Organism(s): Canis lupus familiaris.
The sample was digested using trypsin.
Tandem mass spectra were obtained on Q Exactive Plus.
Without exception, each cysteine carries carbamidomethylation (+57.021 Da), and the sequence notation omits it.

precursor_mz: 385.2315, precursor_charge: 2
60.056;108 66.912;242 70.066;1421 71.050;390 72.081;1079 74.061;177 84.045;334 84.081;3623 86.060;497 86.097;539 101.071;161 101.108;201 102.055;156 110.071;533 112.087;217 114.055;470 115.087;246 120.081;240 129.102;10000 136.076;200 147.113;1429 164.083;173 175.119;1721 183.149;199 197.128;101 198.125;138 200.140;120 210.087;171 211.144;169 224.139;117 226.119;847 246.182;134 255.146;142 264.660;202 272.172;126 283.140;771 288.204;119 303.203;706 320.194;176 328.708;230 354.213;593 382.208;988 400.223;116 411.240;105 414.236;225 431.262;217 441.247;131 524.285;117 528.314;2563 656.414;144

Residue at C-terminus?
Residue: lysine (K).

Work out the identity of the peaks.
147.113 y1 +K, 246.182 y2 +V, 303.203 y3 +G, 431.262 y4 +Q, 528.314 y5 +P, 264.660 y5²⁺, 656.414 y6 +K, 328.708 y6²⁺, 114.055 b1 +[Acetyl]-A, 524.285 b5, 129.102 y1-H2O, 414.236 y4-NH3, 320.194 y6-NH3²⁺, 224.139 b2-H2O, 86.060 a1, 283.140 PQG internal, 354.213 KPQ internal, 382.208 PQGV internal, 70.066 imm(P), 72.081 imm(V), 84.045 imm(Q-NH3), 84.081 imm(K-NH3), 101.071 imm(Q), 101.108 imm(K)

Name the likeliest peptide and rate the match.
[Acetyl]-AKPQGVK [99%]

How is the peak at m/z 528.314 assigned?
The annotation at m/z 528.314 is y5, which stands for the last 5 residues (PQGVK), charge 1+.

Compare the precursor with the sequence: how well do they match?
Expected m/z 385.2320; deviation -1.2 ppm.